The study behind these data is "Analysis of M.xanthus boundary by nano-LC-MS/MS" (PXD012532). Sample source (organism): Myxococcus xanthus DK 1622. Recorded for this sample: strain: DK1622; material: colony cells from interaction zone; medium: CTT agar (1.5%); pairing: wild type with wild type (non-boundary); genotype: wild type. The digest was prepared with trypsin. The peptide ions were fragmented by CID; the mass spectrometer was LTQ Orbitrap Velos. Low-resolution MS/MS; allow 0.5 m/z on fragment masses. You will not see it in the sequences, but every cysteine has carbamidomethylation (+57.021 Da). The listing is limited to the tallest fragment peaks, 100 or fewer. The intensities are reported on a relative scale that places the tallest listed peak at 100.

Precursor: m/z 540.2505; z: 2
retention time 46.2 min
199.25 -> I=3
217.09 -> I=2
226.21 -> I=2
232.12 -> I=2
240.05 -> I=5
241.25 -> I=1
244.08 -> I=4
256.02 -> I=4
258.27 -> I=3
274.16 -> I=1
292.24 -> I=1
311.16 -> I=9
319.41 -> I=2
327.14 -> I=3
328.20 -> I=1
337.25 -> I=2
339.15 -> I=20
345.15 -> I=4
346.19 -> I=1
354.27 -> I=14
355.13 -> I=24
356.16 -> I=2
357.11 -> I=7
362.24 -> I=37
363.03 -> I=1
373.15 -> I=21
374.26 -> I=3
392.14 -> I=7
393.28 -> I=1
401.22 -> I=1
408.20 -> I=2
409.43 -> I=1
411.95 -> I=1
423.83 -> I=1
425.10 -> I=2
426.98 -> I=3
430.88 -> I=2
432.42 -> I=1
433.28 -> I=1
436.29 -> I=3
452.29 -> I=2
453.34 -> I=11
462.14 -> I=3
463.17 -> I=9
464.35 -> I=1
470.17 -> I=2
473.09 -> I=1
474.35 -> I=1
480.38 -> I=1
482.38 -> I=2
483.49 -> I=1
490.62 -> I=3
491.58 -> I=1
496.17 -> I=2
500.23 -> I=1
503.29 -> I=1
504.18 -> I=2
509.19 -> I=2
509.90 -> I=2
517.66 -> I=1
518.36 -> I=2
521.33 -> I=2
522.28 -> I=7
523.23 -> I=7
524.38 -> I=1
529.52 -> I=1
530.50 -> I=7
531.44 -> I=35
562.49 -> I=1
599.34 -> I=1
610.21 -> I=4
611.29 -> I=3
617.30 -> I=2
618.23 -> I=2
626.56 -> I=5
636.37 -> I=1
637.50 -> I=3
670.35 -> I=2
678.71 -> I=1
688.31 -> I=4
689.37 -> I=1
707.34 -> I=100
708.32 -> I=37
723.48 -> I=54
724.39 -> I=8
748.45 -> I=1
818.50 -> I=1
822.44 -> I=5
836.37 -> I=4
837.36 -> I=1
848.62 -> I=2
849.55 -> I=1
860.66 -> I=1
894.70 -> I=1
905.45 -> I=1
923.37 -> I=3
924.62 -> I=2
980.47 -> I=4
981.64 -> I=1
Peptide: VGSEPFACGR
Estimated confidence: 99%
Also possible: none in contention
Modified residues: only the fixed ones | Monoisotopic mass: 1078.4866 Da | Matched intensity: 52% | Cleavages seen: 8 of 9 | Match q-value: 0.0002 | Species: Myxococcus xanthus | Observed mass: 1078.486 Da | Residues the ladder does not order: G9-R10
Fragment matches: 232.12 [y2+ +GR], 392.14 [y3+ +C], 463.17 [y4+ +A], 610.21 [y5+ +F], 707.34 [y6+ +P], 354.27 [y6++], 836.37 [y7+ +E], 923.37 [y8+ +S], 462.14 [y8++], 980.47 [y9+ +G], 244.08 [b3+ +VGS], 373.15 [b4+ +E], 688.31 [b7+ +PFA], 453.34 [y8-H2O++], 226.21 [b3-H2O+], 355.13 [b4-H2O+], 345.15 [a4+], 531.44 [precursor-H2O++], 374.26 [b4+ isotope], 393.28 [y3+ isotope], 464.35 [y4+ isotope], 689.37 [b7+ isotope], 708.32 [y6+ isotope], 837.36 [y7+ isotope], 981.64 [y9+ isotope]